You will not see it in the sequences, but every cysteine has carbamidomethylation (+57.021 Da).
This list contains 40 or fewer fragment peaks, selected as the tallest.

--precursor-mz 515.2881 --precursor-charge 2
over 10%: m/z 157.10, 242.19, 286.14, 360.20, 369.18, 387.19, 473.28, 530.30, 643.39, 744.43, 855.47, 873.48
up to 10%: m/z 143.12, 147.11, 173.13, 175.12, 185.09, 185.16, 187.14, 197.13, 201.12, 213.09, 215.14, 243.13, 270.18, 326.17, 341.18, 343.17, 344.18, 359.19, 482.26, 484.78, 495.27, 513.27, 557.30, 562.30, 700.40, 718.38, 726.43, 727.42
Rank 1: [Carbamyl]-LETLGIGQR
Estimated confidence: 99%
Modified residues: carbamylation on the N-terminus
Molecular formula: C43H76N14O15
Calculated monoisotopic mass: 1028.5615 Da
Precursor mass error: +0.2 ppm
Explained intensity: 80%
Source protein: Methionine adenosyltransferase 2 subunit beta (MAT2B, Q9NZL9)
Position in protein: 300-308
Taxon: Homo sapiens
Residues the ladder does not order: G7-Q8
Assigned peaks: 157.10 b1; 175.12 y1; 187.14 int TL-CO; 197.13 int TL-H2O; 215.14 int TL; 286.14 b2; 343.17 y3-NH3; 344.18 int ETL; 359.19 a3; 360.20 y3; 369.18 b3-H2O; 387.19 b3; 473.28 y4; 482.26 b4-H2O; 513.27 y5-NH3; 530.30 y5; 557.30 b5; 643.39 y6; 726.43 y7-H2O; 744.43 y7; 873.48 y8

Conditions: The origin of the sample is Homo sapiens. Conditions of this sample: strain: NB4; material: cells; medium: RPMI-1640; method: label-free nanoLC-MS/MS, Q Exactive, Top10 HCD. Digestion protease: trypsin. Ions fragmented via HCD.